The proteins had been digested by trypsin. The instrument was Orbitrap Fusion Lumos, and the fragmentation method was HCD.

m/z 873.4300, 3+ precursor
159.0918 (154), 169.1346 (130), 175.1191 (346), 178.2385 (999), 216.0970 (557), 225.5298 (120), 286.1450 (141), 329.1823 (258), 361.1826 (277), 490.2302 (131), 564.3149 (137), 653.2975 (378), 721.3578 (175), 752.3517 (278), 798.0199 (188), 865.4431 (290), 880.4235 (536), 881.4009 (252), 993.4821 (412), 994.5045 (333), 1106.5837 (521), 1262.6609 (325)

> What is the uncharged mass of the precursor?
2617.268 Da. Working: subtract the proton mass 1.00728 from the m/z, then multiply by 3.

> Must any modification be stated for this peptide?
Nope.

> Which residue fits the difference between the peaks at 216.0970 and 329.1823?
The gap amounts to 113.0853; the matching residue is leucine or isoleucine (L/I) at residue mass 113.0841.

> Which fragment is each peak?
* 175.1191 = y1
* 361.1826 = y3
* 490.2302 = y4
* 653.2975 = y5
* 752.3517 = y6
* 880.4235 = y7
* 993.4821 = y8
* 1106.5837 = y9
* 1262.6609 = y11
* 216.0970 = b2
* 329.1823 = b3
* 881.4009 = b8-NH3

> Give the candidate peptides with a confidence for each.
  SQIFSTYADNQTGVLIQVYEGER (99%)

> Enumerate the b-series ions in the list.
b2 and b3.

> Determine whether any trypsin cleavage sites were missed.
There are none.

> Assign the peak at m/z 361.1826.
At m/z 361.1826 the ion is y3, which denotes the last 3 residues (GER), charge 1+.

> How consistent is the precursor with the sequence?
theoretical_mz=873.4293; error=+0.8 ppm.